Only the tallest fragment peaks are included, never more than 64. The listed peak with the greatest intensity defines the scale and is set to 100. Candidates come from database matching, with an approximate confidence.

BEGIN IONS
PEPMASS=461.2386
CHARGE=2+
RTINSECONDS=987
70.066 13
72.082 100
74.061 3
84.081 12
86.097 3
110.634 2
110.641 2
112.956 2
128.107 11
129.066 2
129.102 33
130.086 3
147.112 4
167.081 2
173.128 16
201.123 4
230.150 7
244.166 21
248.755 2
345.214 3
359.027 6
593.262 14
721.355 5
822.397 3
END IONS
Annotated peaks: 70.066 (imm(P)) | 72.082 (imm(V)) | 74.061 (imm(T)) | 84.081 (imm(K-NH3)) | 129.102 (y(1)-H2O) | 130.086 (y(1)-NH3) | 147.112 (y(1)) | 173.128 (a(2)) | 201.123 (b(2)) | 230.150 (int(TK)) | 244.166 (y(2)) | 345.214 (y(3)) | 593.262 (y(5)) | 721.355 (y(6)) | 822.397 (y(7))
Proposed peptide: VTKPC(+47.98)TPK, probability 90%
Elemental formula: C38H68N10O14S
Calculated mass: 920.4637 Da
Explained intensity: 88%
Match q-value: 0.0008
From protein: Midkine (MDK, P21741)
Residues: 122-129
Species: Homo sapiens
Order not shown by the fragments: P4-C5

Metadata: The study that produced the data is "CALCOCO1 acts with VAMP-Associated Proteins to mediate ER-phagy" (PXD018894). In terms of species, the sample is from Homo sapiens. Sample details: strain: Flp-In T-REx HEK293; material: cell lysate; genotype: stable expression of EGFP-CALCOCO1; treatment: bait: EGFP-CALCOCO1; extract: GFP immunoprecipitate. The enzyme used for digestion was trypsin. The spectra come from Q Exactive, and fragmentation was by HCD.